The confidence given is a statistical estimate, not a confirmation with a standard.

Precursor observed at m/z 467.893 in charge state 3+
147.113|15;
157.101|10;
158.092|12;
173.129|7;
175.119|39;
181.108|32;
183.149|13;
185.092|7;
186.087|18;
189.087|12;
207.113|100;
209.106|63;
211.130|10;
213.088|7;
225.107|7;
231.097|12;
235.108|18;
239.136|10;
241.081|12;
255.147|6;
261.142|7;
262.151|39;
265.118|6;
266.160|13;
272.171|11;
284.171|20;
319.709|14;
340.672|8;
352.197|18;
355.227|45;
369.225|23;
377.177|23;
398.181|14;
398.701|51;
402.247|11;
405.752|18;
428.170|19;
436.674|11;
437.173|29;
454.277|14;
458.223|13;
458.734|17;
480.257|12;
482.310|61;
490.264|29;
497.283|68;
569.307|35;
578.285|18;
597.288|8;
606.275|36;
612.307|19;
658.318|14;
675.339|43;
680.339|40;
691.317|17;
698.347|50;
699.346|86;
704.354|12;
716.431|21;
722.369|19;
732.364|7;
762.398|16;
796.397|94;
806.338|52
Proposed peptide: HAPYHPSDQPPR - secure, 99%
PTMs: none
Formula: C62H88N20O18
Intensity explained: 39%
Backbone bonds with an ion: 8 of 11
Observed mass: 1400.657 Da
Residues whose order the peaks leave open: H1-A2, P3-H5
Peak annotations:
  158.09 y1-NH3
  175.12 y1
  181.11 a2
  209.11 b2
  255.15 y2-NH3
  272.17 y2
  352.20 y3-NH3
  369.23 y3
  398.18 PYH internal
  398.70 y7^2
  458.22 y8-H2O^2
  480.26 y4-NH3
  497.28 y4
  578.29 a5
  597.29 y10^2
  606.28 b5
  612.31 y5
  699.35 y6
  796.40 y7

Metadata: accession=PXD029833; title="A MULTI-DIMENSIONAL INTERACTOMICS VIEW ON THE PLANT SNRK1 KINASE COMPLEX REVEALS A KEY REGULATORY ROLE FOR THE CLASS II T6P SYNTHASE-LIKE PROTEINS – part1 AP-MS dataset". Sample: Arabidopsis thaliana. The proteins had been digested by trypsin.